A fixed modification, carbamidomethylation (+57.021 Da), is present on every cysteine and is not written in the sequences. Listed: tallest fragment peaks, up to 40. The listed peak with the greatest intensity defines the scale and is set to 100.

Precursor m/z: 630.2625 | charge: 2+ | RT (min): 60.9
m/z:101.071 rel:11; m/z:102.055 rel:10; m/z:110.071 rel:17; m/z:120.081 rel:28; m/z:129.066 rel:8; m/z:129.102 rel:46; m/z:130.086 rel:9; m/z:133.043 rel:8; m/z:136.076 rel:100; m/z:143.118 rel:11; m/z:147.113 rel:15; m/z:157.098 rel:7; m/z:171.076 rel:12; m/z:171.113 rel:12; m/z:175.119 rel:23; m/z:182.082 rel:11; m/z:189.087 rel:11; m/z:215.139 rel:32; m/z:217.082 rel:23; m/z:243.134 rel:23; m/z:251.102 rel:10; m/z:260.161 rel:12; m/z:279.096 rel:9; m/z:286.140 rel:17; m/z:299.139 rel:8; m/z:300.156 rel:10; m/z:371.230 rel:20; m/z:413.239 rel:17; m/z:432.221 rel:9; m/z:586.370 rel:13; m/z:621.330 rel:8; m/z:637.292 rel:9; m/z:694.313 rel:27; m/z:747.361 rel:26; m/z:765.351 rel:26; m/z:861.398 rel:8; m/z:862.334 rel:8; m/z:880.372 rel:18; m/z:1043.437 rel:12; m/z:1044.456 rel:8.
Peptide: TDYDAGFEEGR
Reliability: confident
Mods: none
Elemental formula: C53H74N14O22
Precursor error: +0.2 ppm
Share of listed intensity explained: 47%
Protein: Nuclear cap-binding protein subunit 2 (NEMVEDRAFT_v1g167764, A7S8K1)
Residues: 100-110
Taxon: Nematostella vectensis
Order not shown by the fragments: T1-D2, F7-G10
Peaks accounted for:
| m/z | ion |
|---|---|
| 101.071 | int AG-28 |
| 102.055 | imm(E) |
| 120.081 | imm(F) |
| 129.066 | int AG |
| 136.076 | imm(Y) |
| 175.119 | y1 |
| 189.087 | a2 |
| 217.082 | b2 |
| 251.102 | int DY-28 |
| 279.096 | int DY |
| 637.292 | y5 |
| 694.313 | y6 |
| 765.351 | y7 |
| 880.372 | y8 |
| 1043.437 | y9 |

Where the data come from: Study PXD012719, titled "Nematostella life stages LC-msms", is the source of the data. Sampled organism(s): Nematostella vectensis. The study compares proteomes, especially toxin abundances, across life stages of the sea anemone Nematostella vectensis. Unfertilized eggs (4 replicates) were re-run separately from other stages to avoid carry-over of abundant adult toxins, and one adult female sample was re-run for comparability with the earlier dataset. Protein cleavage by trypsin. Tandem mass spectra were obtained on Q Exactive by means of HCD fragmentation.